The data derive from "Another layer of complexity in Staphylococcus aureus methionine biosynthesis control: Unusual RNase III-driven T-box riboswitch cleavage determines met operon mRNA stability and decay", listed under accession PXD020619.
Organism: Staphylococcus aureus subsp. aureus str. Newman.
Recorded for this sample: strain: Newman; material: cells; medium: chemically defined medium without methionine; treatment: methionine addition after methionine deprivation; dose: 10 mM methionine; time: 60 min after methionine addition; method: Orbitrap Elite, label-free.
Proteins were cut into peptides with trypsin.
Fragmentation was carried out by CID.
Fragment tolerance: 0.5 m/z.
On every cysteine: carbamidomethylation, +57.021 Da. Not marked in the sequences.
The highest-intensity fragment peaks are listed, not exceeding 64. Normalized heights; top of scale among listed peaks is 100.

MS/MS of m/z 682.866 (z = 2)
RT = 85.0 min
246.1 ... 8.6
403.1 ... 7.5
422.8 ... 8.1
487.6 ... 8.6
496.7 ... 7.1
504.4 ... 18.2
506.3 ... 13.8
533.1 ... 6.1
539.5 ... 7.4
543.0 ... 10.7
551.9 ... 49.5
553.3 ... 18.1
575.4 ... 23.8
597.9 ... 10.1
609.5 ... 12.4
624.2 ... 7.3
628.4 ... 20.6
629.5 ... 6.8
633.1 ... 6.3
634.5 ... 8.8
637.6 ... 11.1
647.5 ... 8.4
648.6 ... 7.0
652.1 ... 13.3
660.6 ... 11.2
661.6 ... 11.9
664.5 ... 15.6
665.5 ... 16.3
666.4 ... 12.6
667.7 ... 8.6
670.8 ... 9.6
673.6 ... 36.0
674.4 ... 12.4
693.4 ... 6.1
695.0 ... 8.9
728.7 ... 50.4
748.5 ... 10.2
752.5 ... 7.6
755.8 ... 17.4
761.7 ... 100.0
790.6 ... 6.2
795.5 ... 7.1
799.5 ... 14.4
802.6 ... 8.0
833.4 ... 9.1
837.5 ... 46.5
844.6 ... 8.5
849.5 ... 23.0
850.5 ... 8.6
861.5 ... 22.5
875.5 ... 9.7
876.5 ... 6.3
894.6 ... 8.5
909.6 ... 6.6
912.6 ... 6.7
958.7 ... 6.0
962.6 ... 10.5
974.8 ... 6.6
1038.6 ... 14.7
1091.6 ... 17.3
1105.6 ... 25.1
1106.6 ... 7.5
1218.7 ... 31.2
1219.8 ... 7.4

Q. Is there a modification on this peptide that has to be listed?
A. No, none.

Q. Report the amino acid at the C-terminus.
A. Lysine, K.

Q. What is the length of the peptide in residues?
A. 11 residues in total.

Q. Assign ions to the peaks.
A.
504.4: y4
844.6: y7 +ARI
487.6: y8(2+) +E
551.9: y9(2+) +E
609.5: y10(2+) +D
748.5: b6
861.5: b7 +I
958.7: b8 +P
1105.6: b9 +F
1218.7: b10 +I
673.6: parent-H2O(2+)
1106.6: b9+i
1219.8: b10+i

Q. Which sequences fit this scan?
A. FDEEARIPFIK
Probability: 99%

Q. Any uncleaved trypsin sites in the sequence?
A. The sequence shows 1: after R6.

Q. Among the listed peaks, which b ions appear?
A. b6, b7, b8, b9 and b10.

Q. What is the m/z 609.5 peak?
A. At m/z 609.5: y10(2+), corresponding to the last 10 residues (DEEARIPFIK), charge 2+.

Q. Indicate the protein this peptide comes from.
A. GMP reductase (guaC, A6QGN9), residues 68 to 78.